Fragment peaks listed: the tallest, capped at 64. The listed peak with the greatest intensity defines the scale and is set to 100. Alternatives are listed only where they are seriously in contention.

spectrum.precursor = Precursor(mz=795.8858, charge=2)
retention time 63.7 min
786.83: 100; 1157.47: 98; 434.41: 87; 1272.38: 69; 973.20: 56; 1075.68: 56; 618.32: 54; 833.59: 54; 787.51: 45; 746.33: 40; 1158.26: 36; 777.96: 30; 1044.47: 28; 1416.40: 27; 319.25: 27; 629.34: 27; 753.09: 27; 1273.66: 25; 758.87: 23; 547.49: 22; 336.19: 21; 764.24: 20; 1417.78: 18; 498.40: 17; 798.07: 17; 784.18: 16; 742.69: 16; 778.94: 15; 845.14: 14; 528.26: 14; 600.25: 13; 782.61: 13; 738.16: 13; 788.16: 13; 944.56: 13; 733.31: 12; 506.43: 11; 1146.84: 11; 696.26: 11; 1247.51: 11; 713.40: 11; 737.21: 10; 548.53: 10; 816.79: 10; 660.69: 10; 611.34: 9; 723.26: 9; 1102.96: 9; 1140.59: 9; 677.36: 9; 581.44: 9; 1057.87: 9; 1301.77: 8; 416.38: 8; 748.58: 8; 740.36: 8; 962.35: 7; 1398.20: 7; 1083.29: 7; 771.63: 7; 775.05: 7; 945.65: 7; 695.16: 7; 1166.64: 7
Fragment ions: 319.25 = y3, 434.41 = y4, 498.40 = b5-H2O, 547.49 = y5, 548.53 = y5 isotope, 600.25 = y6-H2O, 611.34 = b6-H2O, 618.32 = y6, 629.34 = b6, 740.36 = b7-H2O, 746.33 = y7, 786.83 = prec-H2O++, 833.59 = y8, 962.35 = y9, 973.20 = b9, 1044.47 = b10, 1075.68 = y10, 1140.59 = b11-NH3, 1157.47 = b11, 1247.51 = y12, 1272.38 = b12
Best hit: DEVTALESQALDGSR (confidence 99%)
Modifications: none; Chemical formula: C64H107N19O28; Precursor error: +2.4 ppm; Explained intensity: 56%; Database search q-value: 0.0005; Protein match: Uncharacterized protein YPO0396 (SAMN02745229_04020, A0A1M6G3Y7); Position in protein: 748-762; Measured neutral mass: 1589.757 Da

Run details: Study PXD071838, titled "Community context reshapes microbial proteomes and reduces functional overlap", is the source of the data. The proteins were cleaved with trypsin. The fragments were produced by CID. Low-resolution MS/MS; allow 0.5 m/z on fragment masses.